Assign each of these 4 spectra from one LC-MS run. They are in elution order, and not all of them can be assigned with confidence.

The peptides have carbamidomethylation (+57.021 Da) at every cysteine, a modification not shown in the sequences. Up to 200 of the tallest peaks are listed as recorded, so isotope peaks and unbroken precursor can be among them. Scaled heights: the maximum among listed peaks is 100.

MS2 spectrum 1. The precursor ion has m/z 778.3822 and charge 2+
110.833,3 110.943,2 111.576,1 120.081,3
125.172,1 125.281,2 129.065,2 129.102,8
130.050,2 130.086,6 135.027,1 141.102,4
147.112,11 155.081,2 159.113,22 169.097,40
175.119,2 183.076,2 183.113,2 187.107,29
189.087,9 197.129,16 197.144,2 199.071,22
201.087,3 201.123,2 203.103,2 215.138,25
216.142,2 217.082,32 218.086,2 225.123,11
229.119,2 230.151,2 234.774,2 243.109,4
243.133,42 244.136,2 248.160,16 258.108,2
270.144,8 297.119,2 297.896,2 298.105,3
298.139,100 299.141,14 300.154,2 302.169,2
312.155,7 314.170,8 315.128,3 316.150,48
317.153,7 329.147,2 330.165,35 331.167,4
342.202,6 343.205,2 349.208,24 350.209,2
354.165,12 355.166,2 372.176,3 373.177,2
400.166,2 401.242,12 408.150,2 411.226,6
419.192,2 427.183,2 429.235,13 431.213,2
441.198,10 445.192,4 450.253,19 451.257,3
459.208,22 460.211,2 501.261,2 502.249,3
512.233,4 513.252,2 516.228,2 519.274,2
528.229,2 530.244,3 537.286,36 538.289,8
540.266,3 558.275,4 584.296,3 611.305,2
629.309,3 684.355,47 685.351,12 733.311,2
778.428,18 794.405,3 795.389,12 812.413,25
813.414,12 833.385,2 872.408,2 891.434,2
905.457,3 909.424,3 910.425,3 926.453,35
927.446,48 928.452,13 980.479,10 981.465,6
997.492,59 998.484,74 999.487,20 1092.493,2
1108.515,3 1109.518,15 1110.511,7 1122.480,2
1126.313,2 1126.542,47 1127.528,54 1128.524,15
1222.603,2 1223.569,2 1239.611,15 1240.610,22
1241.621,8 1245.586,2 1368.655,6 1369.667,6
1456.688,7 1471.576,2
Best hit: VSELEAN(deam)QFSTTTK (75%); alternatively VSELEANQFSTTTK with an M+1 precursor (20%)
Ions assigned (first sequence):
147.112 y1
248.160 y2
349.208 y3
450.253 y4
537.286 y5
684.355 y6
812.413 y7
927.446 y8
998.484 y9
1127.528 y10
1240.610 y11
1369.667 y12
1456.688 y13
187.107 b2
316.150 b3
429.235 b4
558.275 b5
629.309 b6
872.408 b8
129.102 y1-H2O
130.086 y1-NH3
230.151 y2-H2O
519.274 y5-H2O
794.405 y7-H2O
795.389 y7-NH3
909.424 y8-H2O
910.425 y8-NH3
980.479 y9-H2O
981.465 y9-NH3
1109.518 y10-H2O
1222.603 y11-H2O
1223.569 y11-NH3
169.097 b2-H2O
298.139 b3-H2O
411.226 b4-H2O
540.266 b5-H2O
611.305 b6-H2O
159.113 a2
401.242 a4
183.076 int EA-H2O
189.087 int ST
199.071 int SE-H2O
201.087 int EA
203.103 int TT
215.138 int EL-CO
217.082 int SE
225.123 int EL-H2O
243.133 int EL
312.155 int SEL-H2O
314.170 int LEA
315.128 int AN(deam)Q
330.165 int SEL
354.165 int ELE-H2O
372.176 int ELE
459.208 int SELE
120.081 immonium F
216.142 int EL-CO+i
218.086 int SE+i
244.136 int EL+i
299.141 b3-H2O+i
317.153 b3+i
331.167 int SEL+i
350.209 y3+i
355.166 int ELE-H2O+i
451.257 y4+i
460.211 int SELE+i
538.289 y5+i
813.414 y7+i
928.452 y8+i
999.487 y9+i
1128.524 y10+i
1241.621 y11+i

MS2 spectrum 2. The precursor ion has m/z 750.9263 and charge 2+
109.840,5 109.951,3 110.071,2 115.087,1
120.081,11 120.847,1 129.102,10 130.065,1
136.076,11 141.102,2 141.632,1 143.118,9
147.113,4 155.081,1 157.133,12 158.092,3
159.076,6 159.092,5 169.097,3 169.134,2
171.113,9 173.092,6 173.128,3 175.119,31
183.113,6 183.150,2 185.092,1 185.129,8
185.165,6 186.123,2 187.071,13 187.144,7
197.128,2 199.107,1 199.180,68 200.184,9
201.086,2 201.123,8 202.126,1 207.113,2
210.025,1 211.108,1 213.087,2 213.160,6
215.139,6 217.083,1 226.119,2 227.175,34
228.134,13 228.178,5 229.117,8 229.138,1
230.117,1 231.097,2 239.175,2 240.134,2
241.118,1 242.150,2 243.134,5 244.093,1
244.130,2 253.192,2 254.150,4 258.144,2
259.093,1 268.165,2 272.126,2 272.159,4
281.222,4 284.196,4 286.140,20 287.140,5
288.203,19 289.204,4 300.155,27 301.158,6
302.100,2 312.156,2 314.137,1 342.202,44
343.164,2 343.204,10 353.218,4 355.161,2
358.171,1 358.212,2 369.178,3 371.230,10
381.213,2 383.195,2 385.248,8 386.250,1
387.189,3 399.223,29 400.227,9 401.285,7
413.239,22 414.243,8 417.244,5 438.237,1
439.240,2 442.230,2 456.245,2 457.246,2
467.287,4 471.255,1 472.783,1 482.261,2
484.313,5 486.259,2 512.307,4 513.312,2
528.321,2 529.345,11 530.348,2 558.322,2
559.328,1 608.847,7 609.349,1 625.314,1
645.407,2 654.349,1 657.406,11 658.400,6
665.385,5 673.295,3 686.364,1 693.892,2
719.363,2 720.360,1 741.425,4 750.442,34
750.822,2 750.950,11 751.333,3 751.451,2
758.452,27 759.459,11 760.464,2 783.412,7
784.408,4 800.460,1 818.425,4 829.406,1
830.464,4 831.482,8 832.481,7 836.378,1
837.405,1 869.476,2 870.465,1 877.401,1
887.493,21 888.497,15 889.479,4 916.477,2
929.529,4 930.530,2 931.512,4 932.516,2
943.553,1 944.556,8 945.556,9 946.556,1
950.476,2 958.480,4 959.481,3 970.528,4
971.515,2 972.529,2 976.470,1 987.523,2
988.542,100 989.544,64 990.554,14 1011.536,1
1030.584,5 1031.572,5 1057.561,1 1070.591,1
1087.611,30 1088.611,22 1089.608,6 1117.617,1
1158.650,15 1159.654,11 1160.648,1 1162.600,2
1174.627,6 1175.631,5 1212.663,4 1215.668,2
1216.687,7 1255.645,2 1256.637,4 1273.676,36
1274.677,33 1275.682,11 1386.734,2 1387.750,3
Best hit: ILDAVTETQQLLR with an M+1 precursor (99%)
PTMs: none
Chemical formula: C65H114N18O22
Ions assigned:
175.119 y1
288.203 y2
401.285 y3
529.345 y4
657.406 y5
758.452 y6
887.493 y7
988.542 y8
1087.611 y9
1158.650 y10
1273.676 y11
227.175 b2
342.202 b3
413.239 b4
512.307 b5
158.092 y1-NH3
869.476 y7-H2O
870.465 y7-NH3
970.528 y8-H2O
486.259 y8-NH3^2
1070.591 y9-NH3
1256.637 y11-NH3
199.180 a2
484.313 a5
741.425 prec-H2O^2
143.118 int AV-CO
159.076 int DA-CO
171.113 int AV
173.128 int VT-CO
183.113 int VT-H2O
187.071 int DA
201.123 int VT
213.087 int TE-H2O
229.117 int LD
231.097 int TE
242.150 int QL
254.150 int AVT-H2O
272.159 int AVT
286.140 int DAV
300.155 int LDA
358.171 int TQQ
387.189 int DAVT
399.223 int LDAV
471.255 int TQQL
200.184 a2+i
202.126 int VT+i
228.178 b2+i
287.140 int DAV+i
289.204 y2+i
301.158 int LDA+i
343.204 b3+i
400.227 int LDAV+i
414.243 b4+i
513.312 b5+i
530.348 y4+i
759.459 y6+i
760.464 y6+2i
888.497 y7+i
989.544 y8+i
990.554 y8+2i
1088.611 y9+i
1089.608 y9+2i
1159.654 y10+i
1160.648 y10+2i
1274.677 y11+i
1275.682 y11+2i

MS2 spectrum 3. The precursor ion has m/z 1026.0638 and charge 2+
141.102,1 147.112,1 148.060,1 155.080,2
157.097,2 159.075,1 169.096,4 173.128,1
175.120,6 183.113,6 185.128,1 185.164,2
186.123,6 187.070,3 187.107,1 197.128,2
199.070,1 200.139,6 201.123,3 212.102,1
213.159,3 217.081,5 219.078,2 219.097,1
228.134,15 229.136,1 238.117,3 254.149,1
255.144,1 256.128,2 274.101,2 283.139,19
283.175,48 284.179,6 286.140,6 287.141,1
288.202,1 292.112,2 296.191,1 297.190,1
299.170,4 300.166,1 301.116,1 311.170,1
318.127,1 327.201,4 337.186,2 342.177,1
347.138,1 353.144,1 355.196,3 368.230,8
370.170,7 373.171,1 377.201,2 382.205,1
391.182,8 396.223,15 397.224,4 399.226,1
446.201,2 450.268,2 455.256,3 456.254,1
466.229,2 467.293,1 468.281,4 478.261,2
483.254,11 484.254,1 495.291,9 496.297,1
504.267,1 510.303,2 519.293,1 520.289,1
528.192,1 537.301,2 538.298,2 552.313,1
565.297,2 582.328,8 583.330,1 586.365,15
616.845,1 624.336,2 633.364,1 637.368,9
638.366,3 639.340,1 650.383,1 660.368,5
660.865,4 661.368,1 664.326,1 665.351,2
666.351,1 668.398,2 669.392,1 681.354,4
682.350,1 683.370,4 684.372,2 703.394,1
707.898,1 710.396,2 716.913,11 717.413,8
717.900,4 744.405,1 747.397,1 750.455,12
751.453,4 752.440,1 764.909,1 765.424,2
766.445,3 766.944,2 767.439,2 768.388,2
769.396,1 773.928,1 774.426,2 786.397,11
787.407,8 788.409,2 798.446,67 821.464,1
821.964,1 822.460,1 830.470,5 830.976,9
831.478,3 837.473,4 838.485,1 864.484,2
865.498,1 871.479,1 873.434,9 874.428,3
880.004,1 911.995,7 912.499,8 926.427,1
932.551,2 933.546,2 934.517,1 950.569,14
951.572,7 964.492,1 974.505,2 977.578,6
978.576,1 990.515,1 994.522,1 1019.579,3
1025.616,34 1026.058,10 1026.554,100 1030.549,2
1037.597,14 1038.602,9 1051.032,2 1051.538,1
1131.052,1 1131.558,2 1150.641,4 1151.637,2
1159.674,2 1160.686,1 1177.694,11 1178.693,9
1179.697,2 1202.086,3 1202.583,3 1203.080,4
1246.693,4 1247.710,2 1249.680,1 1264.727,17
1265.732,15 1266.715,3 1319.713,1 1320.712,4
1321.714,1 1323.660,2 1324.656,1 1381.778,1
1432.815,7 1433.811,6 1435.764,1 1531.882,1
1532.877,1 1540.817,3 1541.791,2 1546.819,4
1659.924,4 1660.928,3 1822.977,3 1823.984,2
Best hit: GAVPGKPGTVLSISPANIVGQ(deam)S with an M+1 precursor (85%)
PTMs: deamidation on Q21
Chemical formula: C90H152N24O30
Ions assigned:
292.112 y3
391.182 y4
504.267 y5
786.397 y8
873.434 y9
1540.817 y16
1822.977 y19
911.995 y19^2
228.134 b3
382.205 b5
510.303 b6
765.424 b9
864.484 b10
977.578 b11
1177.694 b13
1264.727 b14
1432.815 b16
716.913 b16^2
773.928 b17^2
1659.924 b18
830.470 b18^2
880.004 b19^2
217.081 y2-H2O
274.101 y3-H2O
373.171 y4-H2O
768.388 y8-H2O
1159.674 b13-H2O
707.898 b16-H2O^2
821.464 b18-H2O^2
200.139 a3
238.117 int PGT-H2O
254.149 int VPG
256.128 int PGT
283.139 int PAN
283.175 int PGK
286.140 int VGQ(deam)
299.170 int ANI
327.201 int NIV
355.196 int PGTV
370.170 int SPAN
396.223 int PANI
399.226 int IVGQ(deam)
468.281 int PGTVL
495.291 int PANIV
538.298 int PGKPGT
552.313 int PANIVG
229.136 b3+i
284.179 int PGK+i
287.141 int VGQ(deam)+i
397.224 int PANI+i
496.297 int PANIV+i
717.413 b16^2+i
769.396 y8-H2O+i
774.426 b17^2+i
787.407 y8+i
788.409 y8+2i
821.964 b18-H2O^2+i
822.460 b18-H2O^2+2i
830.976 b18^2+i
831.478 b18^2+2i
912.499 y19^2+i
978.576 b11+i
1160.686 b13-H2O+i
1178.693 b13+i
1179.697 b13+2i
1265.732 b14+i
1433.811 b16+i
1660.928 b18+i
1823.984 y19+i

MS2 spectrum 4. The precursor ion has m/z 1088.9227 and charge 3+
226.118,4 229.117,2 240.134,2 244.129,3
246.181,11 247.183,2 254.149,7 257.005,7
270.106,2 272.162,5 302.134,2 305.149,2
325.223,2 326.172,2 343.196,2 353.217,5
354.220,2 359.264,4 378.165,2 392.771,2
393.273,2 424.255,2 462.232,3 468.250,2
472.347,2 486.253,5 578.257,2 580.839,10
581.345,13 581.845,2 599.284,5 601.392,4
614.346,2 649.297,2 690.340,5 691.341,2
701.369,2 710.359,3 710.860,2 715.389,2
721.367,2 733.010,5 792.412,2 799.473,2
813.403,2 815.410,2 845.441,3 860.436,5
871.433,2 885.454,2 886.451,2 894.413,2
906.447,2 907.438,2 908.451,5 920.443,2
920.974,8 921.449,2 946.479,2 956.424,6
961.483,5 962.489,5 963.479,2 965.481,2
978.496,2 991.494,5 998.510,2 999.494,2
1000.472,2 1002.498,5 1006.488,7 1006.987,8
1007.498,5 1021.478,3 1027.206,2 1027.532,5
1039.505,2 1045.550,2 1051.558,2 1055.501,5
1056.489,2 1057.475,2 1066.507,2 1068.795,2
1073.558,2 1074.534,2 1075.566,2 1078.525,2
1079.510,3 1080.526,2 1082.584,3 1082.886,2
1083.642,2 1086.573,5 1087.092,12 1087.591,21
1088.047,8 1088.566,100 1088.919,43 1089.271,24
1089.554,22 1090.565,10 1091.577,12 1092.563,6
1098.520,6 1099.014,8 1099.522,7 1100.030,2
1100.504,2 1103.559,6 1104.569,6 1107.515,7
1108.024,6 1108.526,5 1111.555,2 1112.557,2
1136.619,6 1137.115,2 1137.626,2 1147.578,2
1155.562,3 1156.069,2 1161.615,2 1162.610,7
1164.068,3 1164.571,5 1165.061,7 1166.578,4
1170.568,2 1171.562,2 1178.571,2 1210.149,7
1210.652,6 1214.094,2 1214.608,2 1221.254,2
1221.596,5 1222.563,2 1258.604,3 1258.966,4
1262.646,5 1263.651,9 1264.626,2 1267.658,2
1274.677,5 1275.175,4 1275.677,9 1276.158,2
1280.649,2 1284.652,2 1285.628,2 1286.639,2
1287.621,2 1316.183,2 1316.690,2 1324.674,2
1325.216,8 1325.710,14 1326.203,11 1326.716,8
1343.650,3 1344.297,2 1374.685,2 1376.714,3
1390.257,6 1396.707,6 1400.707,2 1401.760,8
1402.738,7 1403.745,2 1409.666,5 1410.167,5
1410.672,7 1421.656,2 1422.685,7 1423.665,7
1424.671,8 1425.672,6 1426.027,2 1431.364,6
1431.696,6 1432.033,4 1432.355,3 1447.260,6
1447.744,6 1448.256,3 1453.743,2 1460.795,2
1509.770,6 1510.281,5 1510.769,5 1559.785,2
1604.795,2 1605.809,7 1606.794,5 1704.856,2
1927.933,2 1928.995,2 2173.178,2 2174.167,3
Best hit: IASVDKTEFVPLM(ox)QDLYSQPIRDELIVK with an M+1 precursor (45%)
Ions assigned:
246.181 y2
359.264 y3
472.347 y4
601.392 y5
1460.795 y12
1447.260 y24^2
1027.206 y26^3
272.162 b3
486.253 b5
614.346 b6
715.389 b7
991.494 b9
1447.744 b13
1027.532 b18^2
1274.677 b22^2
1396.707 b24^2
1509.770 b26^2
254.149 b3-H2O
353.217 b4-H2O
468.250 b5-H2O
1073.558 b10-NH3
1082.584 prec-H2O^3
1082.886 prec-NH3^3
247.183 y2+i
354.220 b4-H2O+i
1275.175 b22^2+i
1275.677 b22^2+2i
1510.281 b26^2+i

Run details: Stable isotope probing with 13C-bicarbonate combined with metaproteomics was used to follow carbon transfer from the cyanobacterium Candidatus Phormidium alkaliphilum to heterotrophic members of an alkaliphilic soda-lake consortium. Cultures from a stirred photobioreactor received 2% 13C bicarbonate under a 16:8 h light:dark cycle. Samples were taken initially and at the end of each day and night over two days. Recorded for this sample: organism: cyanobacterial consortium (Candidatus Phormidium alkaliphilum with heterotrophic bacteria); material: cell pellet; treatment: 13C-bicarbonate (2% 13C); setting: stirred photobioreactor, 16:8 h light:dark. The digest was prepared with trypsin. Spectra were acquired by HCD fragmentation; the instrument was Q Exactive.